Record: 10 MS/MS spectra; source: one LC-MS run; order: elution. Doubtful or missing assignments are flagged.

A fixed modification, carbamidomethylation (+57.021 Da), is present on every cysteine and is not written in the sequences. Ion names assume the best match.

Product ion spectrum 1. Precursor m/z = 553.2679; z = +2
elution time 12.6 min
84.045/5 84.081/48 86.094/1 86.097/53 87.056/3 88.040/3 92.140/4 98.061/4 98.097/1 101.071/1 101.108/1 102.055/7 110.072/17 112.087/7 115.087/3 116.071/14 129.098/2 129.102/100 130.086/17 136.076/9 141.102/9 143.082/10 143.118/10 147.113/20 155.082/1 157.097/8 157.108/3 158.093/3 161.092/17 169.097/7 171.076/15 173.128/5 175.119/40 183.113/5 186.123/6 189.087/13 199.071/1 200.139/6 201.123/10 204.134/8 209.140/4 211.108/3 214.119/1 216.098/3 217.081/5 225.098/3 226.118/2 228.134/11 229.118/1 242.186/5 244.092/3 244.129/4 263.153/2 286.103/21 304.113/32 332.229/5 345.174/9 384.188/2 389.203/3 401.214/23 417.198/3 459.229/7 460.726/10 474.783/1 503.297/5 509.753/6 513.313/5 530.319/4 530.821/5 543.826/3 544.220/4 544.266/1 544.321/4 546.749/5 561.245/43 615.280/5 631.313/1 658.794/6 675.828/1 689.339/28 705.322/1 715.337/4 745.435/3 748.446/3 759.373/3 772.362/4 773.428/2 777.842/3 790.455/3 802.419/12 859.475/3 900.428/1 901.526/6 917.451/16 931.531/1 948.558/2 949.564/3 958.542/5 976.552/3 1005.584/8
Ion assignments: none
Call: none found

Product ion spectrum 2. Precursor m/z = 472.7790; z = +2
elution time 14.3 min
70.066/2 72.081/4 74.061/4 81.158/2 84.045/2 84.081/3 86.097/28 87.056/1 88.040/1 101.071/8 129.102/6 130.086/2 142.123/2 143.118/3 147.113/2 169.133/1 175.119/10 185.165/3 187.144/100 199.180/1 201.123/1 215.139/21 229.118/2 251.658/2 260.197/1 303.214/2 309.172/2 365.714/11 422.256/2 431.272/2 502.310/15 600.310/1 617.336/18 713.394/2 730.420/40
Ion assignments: none
Call: unassigned

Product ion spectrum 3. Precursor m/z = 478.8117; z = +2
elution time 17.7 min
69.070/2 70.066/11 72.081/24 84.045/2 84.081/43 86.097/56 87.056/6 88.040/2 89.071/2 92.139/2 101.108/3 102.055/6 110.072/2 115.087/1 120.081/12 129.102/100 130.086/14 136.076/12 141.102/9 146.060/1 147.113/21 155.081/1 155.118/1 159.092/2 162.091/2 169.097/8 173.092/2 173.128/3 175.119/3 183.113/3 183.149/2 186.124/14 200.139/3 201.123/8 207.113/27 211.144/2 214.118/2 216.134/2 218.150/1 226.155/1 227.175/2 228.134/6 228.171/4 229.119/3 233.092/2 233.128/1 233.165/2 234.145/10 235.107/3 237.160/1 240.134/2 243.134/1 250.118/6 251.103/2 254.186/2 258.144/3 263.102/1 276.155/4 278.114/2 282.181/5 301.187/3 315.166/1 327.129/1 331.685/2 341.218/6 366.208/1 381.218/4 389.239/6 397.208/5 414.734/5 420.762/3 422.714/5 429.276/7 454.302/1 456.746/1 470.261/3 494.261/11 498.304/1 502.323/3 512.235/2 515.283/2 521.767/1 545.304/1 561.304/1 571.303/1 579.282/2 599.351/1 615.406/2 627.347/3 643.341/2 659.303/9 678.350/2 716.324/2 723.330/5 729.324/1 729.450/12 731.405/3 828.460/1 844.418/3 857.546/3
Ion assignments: 72.081 imm(V), 84.045 imm(E-H2O), 84.081 imm(K-NH3), 86.097 imm(L/I), 87.056 imm(N), 101.108 imm(K), 102.055 imm(E), 129.102 y1-H2O, 130.086 y1-NH3, 147.113 y1, 211.144 b2-NH3, 228.171 b2, 258.144 y2-H2O, 276.155 y2, 341.218 int. NLI, 389.239 y3, 420.762 y7-NH3++, 429.276 y7++, 454.302 int. NLII, 502.323 y4, 615.406 y5, 729.450 y6, 857.546 y7
Call: VKNLIIEK
Probability: 98%
Alternatives: none found
Chemical formula: C44H81N11O12
Calculated mass: 955.6066 Da
Mass error: +2.3 ppm
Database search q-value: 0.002

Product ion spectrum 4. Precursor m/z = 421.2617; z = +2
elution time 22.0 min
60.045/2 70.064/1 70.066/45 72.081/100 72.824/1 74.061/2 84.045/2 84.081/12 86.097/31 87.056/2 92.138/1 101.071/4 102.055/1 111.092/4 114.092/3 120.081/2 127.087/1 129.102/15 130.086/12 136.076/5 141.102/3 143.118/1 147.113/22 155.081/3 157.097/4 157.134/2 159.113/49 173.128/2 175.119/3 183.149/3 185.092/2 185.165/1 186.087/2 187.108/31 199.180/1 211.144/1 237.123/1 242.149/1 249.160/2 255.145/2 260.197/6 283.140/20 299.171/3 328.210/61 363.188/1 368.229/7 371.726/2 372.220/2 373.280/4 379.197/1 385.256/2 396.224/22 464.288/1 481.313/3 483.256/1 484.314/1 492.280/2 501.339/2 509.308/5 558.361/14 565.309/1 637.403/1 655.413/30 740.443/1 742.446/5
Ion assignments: 60.045 imm(S), 70.066 imm(P), 72.081 imm(V), 84.045 imm(Q-NH3), 84.081 imm(K-NH3), 86.097 imm(L/I), 101.071 imm(Q), 127.087 int. PG-CO, 129.102 y1-H2O, 130.086 y1-NH3, 147.113 y1, 155.081 int. PG, 157.097 int. SP-CO, 159.113 a2, 185.092 int. SP, 186.087 int. GQ, 187.108 b2, 242.149 int. QL, 260.197 y2, 283.140 int. PGQ, 299.171 int. GQL, 328.210 y6++, 371.726 y7++, 373.280 y3, 396.224 int. PGQL, 484.314 y4-NH3, 501.339 y4, 509.308 int. PGQLI, 558.361 y5, 655.413 y6, 742.446 y7
Call: VSPGQLIK
Probability: 99%
Alternatives: none found
Chemical formula: C38H68N10O11
Calculated mass: 840.5069 Da
Mass error: +2.3 ppm
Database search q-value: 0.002

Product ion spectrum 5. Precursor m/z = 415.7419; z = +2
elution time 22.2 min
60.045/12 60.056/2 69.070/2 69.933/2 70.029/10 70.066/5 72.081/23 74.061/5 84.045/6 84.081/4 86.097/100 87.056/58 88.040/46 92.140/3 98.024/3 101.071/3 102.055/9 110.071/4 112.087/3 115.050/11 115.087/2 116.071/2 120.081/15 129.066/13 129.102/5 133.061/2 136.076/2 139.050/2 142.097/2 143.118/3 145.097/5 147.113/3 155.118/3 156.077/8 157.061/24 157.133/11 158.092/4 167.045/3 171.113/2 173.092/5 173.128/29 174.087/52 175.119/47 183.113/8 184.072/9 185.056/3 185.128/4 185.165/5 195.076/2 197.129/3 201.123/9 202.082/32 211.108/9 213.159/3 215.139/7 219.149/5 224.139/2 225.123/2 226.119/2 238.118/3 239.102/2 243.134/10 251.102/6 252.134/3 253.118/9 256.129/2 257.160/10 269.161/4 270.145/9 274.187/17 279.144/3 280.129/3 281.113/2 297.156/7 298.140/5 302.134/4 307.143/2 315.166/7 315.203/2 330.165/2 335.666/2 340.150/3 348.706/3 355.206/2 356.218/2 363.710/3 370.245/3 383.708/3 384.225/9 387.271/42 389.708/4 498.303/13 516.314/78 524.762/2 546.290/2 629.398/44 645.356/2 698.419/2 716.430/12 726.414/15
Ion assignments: 60.045 imm(S), 72.081 imm(V), 84.045 imm(E-H2O), 86.097 imm(L/I), 87.056 a1, 102.055 imm(E), 112.087 imm(R-NH3), 158.092 y1-NH3, 173.128 int. SL-CO, 174.087 a2, 175.119 y1, 183.113 int. SL-H2O, 184.072 b2-H2O, 185.056 b2-NH3, 185.165 int. LV-CO, 201.123 int. SL, 202.082 b2, 213.159 int. LV, 215.139 int. LE-CO, 225.123 int. LE-H2O, 243.134 int. LE, 257.160 y2-NH3, 274.187 y2, 297.156 b3-H2O, 298.140 b3-NH3, 315.166 b3, 315.203 y5++, 330.165 int. SLE, 356.218 int. LEL, 370.245 y3-NH3, 387.271 y3, 498.303 y4-H2O, 516.314 y4, 629.398 y5, 698.419 y6-H2O, 716.430 y6
Call: NSLELVR
Probability: 95%
Alternatives: none found
Chemical formula: C35H63N11O12
Calculated mass: 829.4658 Da
Mass error: +4.2 ppm
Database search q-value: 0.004

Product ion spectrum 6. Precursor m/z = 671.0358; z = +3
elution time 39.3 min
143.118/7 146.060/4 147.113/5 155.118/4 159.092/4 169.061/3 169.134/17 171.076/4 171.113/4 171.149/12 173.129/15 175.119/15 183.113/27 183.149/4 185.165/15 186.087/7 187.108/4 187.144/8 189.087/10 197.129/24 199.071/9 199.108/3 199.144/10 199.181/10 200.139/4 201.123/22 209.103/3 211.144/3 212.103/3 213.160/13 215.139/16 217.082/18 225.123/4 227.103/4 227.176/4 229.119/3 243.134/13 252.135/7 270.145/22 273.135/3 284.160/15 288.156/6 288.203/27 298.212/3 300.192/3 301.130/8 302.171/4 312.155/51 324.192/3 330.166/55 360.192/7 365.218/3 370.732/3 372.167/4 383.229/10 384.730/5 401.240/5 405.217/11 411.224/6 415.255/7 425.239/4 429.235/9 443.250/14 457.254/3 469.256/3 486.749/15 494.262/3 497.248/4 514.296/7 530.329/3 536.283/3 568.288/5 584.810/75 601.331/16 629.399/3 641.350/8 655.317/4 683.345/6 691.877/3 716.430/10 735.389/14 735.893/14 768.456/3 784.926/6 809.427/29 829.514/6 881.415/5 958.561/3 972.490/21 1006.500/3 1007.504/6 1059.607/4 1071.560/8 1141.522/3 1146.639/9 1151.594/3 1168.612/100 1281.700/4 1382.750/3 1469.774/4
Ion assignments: none
Call: no peptide assigned
A peptide near this m/z would explain some peaks: VPIHIAHVSTELSVELIR [z=3] - 175.119 y1, 197.129 b2, 288.203 y2, 530.329 y4, 629.399 y5, 716.430 y6, 768.456 b7, 829.514 y7, 958.561 y8, 1059.607 y9, 1146.639 y10

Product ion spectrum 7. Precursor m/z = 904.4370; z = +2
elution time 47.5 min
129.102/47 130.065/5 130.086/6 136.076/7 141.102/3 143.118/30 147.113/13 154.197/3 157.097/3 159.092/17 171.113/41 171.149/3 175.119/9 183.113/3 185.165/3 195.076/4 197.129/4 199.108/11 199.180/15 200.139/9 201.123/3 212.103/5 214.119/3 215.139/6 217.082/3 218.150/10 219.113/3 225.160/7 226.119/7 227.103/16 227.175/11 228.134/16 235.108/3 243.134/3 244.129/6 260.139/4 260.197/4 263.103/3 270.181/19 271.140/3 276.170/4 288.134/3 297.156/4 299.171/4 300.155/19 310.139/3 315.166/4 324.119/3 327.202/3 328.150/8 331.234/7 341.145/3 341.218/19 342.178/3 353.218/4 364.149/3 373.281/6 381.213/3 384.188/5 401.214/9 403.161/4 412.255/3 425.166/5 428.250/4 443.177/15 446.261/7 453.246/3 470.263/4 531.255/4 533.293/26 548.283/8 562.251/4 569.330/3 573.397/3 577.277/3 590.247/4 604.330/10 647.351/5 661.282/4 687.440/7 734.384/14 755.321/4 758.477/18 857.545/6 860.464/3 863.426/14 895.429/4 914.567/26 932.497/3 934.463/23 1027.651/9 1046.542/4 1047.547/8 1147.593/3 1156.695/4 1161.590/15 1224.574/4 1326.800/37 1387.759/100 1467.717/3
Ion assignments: none
Call: not identified

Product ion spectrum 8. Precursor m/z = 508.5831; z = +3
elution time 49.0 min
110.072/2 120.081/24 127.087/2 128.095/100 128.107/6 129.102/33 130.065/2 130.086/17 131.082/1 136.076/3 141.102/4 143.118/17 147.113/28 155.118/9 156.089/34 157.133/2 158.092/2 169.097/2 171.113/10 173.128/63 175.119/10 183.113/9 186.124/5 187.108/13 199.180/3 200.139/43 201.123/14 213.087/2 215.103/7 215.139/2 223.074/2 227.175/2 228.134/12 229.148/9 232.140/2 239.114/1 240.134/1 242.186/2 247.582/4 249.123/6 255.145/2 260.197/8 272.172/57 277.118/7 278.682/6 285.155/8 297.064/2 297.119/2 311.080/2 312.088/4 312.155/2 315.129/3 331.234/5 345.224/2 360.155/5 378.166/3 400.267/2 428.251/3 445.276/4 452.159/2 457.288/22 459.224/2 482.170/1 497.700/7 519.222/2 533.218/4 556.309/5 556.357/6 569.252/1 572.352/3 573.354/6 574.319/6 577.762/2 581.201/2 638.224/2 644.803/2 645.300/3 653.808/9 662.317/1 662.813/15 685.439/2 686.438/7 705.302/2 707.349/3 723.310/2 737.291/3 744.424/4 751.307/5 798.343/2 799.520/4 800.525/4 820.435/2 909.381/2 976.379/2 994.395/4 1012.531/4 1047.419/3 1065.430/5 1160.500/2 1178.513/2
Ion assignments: none
Call: no confident match

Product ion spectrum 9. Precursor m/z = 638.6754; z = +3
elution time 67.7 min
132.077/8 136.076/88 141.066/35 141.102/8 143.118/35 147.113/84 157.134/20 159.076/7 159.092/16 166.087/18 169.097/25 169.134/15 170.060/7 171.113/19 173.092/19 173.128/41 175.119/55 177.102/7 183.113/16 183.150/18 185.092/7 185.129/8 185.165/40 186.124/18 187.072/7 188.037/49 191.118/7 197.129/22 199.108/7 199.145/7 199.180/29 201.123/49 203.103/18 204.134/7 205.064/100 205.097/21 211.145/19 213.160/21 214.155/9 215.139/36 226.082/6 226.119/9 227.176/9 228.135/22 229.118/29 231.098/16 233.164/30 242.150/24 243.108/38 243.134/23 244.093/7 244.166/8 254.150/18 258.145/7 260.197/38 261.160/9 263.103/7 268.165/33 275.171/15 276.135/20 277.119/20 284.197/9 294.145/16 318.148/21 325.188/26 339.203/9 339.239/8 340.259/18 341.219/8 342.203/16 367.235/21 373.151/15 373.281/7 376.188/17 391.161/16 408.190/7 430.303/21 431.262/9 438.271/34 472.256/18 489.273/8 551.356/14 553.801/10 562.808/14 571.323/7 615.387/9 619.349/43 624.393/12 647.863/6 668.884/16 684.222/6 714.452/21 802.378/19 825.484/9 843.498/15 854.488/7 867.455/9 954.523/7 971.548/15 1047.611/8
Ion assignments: none
Call: unknown

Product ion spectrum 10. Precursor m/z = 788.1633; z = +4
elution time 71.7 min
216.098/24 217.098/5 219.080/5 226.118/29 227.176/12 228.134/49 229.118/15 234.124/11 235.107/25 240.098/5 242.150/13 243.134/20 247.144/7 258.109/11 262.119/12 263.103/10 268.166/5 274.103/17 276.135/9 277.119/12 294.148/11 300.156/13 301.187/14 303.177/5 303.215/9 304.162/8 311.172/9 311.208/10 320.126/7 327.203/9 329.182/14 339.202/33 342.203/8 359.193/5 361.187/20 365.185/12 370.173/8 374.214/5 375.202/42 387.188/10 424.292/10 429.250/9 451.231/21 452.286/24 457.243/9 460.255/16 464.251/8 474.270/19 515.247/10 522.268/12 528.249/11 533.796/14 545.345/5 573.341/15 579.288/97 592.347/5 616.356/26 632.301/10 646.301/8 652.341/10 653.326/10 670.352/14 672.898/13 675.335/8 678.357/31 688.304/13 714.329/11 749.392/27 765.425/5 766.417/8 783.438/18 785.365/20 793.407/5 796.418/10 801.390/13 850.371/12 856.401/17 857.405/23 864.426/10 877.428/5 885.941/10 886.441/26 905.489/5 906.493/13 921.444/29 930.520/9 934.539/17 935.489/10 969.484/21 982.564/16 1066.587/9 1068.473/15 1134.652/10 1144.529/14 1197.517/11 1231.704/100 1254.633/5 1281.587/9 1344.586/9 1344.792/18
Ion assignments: none
Call: not identified

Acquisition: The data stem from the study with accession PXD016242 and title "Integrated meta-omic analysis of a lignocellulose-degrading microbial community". Protease used: trypsin. The instrument was Q Exactive, and the fragmentation method was HCD.